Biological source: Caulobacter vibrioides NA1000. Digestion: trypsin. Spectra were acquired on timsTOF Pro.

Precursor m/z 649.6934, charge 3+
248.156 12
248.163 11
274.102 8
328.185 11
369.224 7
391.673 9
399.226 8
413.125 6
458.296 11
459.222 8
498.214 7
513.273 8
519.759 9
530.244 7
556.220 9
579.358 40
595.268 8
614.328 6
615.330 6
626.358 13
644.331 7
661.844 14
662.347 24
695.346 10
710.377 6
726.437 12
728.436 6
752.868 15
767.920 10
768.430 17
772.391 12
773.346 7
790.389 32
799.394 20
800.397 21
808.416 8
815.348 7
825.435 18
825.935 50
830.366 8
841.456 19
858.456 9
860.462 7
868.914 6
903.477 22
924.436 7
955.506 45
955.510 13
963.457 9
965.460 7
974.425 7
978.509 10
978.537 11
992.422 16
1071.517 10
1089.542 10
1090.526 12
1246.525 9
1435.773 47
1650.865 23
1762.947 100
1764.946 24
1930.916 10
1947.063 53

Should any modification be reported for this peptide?
Negative.

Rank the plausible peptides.
ALLDVLDTKHDFPLPPR
P(correct): 0.99

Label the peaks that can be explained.
y3 = 369.224, y5 = 579.358, y6 = 726.437, y8 = 978.509, y11²⁺ = 661.844, y12 = 1435.773, y13²⁺ = 767.920, y14²⁺ = 825.435, y15 = 1762.947, b8 = 841.456, parent = 1947.063, internal-LDV = 328.185

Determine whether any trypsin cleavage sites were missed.
No cut occurred after K9, so the count is 1.

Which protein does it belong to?
Trigger factor (tig, B8GX17), residues 295 to 311.

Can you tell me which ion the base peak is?
m/z 1762.947 represents y15, namely the last 15 residues (LDVLDTKHDFPLPPR), charge 1+.